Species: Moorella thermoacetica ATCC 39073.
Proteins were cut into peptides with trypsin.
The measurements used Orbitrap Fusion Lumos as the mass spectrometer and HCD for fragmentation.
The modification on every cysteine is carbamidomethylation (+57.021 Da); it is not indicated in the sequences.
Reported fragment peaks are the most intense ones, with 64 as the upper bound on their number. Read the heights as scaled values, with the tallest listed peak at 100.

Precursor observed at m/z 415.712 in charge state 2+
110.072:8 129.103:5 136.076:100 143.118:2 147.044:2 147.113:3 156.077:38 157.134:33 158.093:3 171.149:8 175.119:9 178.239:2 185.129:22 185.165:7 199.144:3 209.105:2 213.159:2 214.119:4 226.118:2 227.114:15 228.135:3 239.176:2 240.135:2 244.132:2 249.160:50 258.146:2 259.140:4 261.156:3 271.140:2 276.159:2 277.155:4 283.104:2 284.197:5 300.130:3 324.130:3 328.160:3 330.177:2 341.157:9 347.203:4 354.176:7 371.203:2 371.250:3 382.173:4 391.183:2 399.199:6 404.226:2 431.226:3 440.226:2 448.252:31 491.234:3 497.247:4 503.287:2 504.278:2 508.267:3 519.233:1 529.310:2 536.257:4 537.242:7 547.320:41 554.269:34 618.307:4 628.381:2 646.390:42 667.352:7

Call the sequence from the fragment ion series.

The precursor's neutral mass is 829.409 Da, given m/z 415.712 and charge 2+.

y-ion series, C-terminus onward, starting at 19.018 (water plus a proton):
y1 156.077: +137.059 = H
y2 227.114: +71.037 = A
y3 341.157: +114.043 = N
y4 440.226: +99.069 = V
y5 497.247: +57.021 = G
y6 554.269: +57.022 = G
y7 667.352: +113.083 = L/I
Gap between the last y ion and the whole peptide (MH+): 163.06 = Y

The match is the peptide YLGGVNAH. Its calculated mass is 829.408 Da. The masses do not tell L from I, so that choice is not read from the ladders.

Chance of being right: 99%
Matched peaks:
| m/z | ion |
|---|---|
| 156.077 | y1 |
| 227.114 | y2 |
| 341.157 | y3 |
| 440.226 | y4 |
| 497.247 | y5 |
| 554.269 | y6 |
| 667.352 | y7 |
| 277.155 | b2 |
| 209.105 | y2-H2O |
| 324.130 | y3-NH3 |
| 537.242 | y6-NH3 |
| 249.160 | a2 |
| 214.119 | int(VN) |
| 228.135 | int(LGG) |
| 271.140 | int(GVN) |
| 328.160 | int(GGVN) |
| 110.072 | H immonium |
| 136.076 | Y immonium |